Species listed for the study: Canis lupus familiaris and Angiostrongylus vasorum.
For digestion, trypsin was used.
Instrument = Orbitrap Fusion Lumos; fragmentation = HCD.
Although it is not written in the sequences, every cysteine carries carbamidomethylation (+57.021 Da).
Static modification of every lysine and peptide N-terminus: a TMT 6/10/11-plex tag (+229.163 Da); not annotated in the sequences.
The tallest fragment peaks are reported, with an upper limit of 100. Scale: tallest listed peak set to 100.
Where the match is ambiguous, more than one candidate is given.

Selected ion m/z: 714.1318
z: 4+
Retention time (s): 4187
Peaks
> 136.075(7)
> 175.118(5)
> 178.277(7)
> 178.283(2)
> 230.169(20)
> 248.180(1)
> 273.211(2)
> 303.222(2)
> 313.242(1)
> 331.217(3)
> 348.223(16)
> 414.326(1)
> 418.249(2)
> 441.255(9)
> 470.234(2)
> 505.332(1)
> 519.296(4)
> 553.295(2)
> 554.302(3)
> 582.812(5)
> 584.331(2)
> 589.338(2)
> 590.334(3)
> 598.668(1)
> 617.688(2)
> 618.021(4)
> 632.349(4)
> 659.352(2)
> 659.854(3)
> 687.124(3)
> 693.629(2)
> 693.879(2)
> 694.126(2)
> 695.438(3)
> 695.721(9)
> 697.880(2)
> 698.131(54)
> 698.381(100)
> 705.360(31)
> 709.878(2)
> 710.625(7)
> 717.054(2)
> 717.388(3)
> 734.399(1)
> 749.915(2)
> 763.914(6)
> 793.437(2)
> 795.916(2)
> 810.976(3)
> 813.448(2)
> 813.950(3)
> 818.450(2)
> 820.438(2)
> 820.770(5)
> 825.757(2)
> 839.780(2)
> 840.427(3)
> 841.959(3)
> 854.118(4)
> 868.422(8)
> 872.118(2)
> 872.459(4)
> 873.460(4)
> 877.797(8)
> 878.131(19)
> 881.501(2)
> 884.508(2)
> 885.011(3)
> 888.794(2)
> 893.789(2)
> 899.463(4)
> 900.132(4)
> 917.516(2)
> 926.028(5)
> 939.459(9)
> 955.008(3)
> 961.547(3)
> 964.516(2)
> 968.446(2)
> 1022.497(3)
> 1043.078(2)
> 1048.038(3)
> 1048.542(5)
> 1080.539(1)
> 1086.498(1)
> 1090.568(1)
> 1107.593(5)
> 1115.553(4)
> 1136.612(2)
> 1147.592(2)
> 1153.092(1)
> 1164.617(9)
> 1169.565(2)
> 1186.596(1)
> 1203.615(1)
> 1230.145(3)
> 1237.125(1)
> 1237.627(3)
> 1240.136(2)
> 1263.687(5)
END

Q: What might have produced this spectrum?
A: {"TSTADYAM[Oxidation]FKVGPEADKYR": "99%"}

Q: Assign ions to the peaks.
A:
immonium Y: 136.075
y1: 175.118
cleaved tag: 230.169
a1: 303.222
b1: 331.217
y3++: 348.223
b2: 418.249
y5++: 441.255
b3: 519.296
y7++: 554.302
y8++: 582.812
b4: 590.334
y9++: 632.349
y3: 695.438
parent-CH4SO++++: 698.131
parent-CH4SO++++ iso1: 698.381
b5: 705.360
parent-NH3++++: 709.878
y14+++: 717.054
y14+++ iso1: 717.388
y4-NH3: 793.437
b10++: 795.916
y10++: 810.976
a6: 840.427
b6: 868.422
y5: 881.501
y11++: 884.508
y11++ iso1: 885.011
b7: 939.459
b8-CH4SO: 1022.497
b8: 1086.498
y7-NH3: 1090.568
y7: 1107.593
y8-NH3: 1147.592
y8: 1164.617
b9-CH4SO: 1169.565
y9: 1263.687

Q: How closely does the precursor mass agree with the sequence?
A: By calculation the m/z is 714.1320, which means an error of -0.2 ppm.

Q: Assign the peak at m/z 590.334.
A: For m/z 590.334, the assignment is b4: the first 4 residues (TSTA), charge 1+.